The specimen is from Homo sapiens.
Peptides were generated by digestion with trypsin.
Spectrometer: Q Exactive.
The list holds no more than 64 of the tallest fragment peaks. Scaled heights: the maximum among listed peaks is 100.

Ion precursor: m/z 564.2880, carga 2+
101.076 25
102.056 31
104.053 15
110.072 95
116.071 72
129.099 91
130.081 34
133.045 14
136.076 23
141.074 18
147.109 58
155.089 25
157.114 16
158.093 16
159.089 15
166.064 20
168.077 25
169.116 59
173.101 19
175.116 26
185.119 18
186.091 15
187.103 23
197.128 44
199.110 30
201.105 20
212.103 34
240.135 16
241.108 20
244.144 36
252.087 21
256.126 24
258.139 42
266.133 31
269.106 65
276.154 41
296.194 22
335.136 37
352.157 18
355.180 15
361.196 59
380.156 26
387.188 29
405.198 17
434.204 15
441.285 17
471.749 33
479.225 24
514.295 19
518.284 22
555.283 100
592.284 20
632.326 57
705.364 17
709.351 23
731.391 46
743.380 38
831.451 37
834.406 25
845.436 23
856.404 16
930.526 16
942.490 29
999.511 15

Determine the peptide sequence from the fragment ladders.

The precursor, m/z 564.2880 with charge state 2+, has neutral mass 1126.561 Da.

y series, read from the C-terminus, beginning at water plus a proton (19.018):
y2 276.154: +257.136 = possibly A + W, or E + K, or R + T (order not shown)
y3 405.198: +129.044 = E
y4 518.284: +113.086 = L/I
y5 632.326: +114.042 = N
y6 731.391: +99.065 = V
y7 845.436: +114.045 = N
y8 942.490: +97.054 = P
y9 999.511: +57.021 = G
Subtracting the last y ion from MH+: 128.06 = Q

That gives QGPNVNLE(257.136 Da); these steps do not settle the rest. L stands for leucine or isoleucine, which have the same mass.

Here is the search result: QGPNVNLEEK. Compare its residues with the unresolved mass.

- EK: calculated 257.138, observed 257.136
Total: 1126.562 Da calculated, 1126.561 Da from the precursor.

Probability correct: 99%
Explained peaks:
- 276.154: y2
- 405.198: y3
- 518.284: y4
- 632.326: y5
- 731.391: y6
- 845.436: y7
- 942.490: y8
- 471.749: y8^2
- 999.511: y9
- 387.188: y3-18
- 168.077: b2-18
- 380.156: b4-17
- 479.225: b5-17
- 592.284: b6-18
- 705.364: b7-18
- 834.406: b8-18
- 158.093: a2
- 555.283: parent-18^2
- 102.056: immonium E